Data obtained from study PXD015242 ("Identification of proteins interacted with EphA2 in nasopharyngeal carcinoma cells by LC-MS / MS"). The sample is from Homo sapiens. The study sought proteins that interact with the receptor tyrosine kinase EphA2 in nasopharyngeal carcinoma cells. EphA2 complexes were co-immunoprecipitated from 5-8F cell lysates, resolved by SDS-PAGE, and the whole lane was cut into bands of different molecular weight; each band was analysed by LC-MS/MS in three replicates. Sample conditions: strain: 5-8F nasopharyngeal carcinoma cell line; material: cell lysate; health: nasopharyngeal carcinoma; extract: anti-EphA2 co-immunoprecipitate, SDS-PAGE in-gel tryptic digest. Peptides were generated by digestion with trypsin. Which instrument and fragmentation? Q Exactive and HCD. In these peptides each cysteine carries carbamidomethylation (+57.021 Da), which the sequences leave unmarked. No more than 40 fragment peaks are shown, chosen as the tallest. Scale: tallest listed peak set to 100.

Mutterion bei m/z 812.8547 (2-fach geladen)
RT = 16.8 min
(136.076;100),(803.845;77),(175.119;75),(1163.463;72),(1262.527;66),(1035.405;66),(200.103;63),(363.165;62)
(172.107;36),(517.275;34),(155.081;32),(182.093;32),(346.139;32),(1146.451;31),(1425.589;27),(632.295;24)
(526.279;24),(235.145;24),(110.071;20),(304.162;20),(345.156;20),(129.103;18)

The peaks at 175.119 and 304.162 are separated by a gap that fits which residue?
The match is glutamate (E): gap 129.043, residue mass 129.043.

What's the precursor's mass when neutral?
In daltons, 1623.695, from (m/z − 1.00728) × 2.

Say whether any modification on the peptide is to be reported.
No, there is none to report.

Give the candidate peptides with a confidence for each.
QAYVQCNEDNVER, confident

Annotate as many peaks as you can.
175.12 [y1+ +R], 304.16 [y2+ +E], 517.28 [y4+ +NV], 632.30 [y5+ +D], 1035.41 [y8+ +CNE], 1163.46 [y9+ +Q], 1262.53 [y10+ +V], 1425.59 [y11+ +Y], 200.10 [b2+ +QA], 363.17 [b3+ +Y], 1146.45 [y9-NH3+], 182.09 [b2-H2O+], 345.16 [b3-H2O+], 346.14 [b3-NH3+], 172.11 [a2+], 803.85 [p-H2O++], 136.08 [immonium Y]

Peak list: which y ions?
y1, y2, y4, y5, y8, y9, y10 and y11.

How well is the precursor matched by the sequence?
The computed m/z is 812.8546; the error is therefore +0.1 ppm.

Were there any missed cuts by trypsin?
Count: 0.

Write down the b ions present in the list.
b2 and b3.